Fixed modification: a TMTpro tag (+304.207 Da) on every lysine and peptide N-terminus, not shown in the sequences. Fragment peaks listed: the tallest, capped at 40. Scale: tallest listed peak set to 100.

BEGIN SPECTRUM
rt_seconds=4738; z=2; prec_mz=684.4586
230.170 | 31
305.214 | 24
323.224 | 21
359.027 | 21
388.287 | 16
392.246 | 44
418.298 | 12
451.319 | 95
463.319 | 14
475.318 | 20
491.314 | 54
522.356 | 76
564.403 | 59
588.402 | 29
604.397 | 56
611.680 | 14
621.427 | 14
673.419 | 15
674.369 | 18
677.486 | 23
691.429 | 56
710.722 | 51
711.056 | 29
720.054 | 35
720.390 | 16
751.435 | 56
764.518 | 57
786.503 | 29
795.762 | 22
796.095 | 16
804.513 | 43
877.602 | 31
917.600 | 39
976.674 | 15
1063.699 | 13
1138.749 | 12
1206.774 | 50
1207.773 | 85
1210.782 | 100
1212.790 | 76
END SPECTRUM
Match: SVLSLIK
Confidence in the match: 60%
Lower-ranked matches: SVISILK (prob. 35%)
I/L variants: identical fragment masses.
Peaks accounted for (best match): y(1) 451.319, y(2) 564.403, y(4) 764.518, b(4) 691.429, b(3) 604.397, b(2) 491.314, b(1) 392.246, b(5) 804.513, b(6) 917.600, y(5) 877.602, b(5)-H2O 786.503, intact tag 305.214, y(3) 677.486, y(6) 976.674, b(4)-H2O 673.419, a(2) 463.319

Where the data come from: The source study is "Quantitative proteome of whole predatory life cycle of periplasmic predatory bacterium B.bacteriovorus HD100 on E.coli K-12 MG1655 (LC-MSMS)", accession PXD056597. The sample was taken from Bdellovibrio bacteriovorus HD100. Recorded for this sample: strain: HD100 and K-12 MG1655; material: cell pellet; genotype: wild type; medium: Ca/HEPES buffer. Digest: trypsin. The instrument was Orbitrap Fusion Lumos.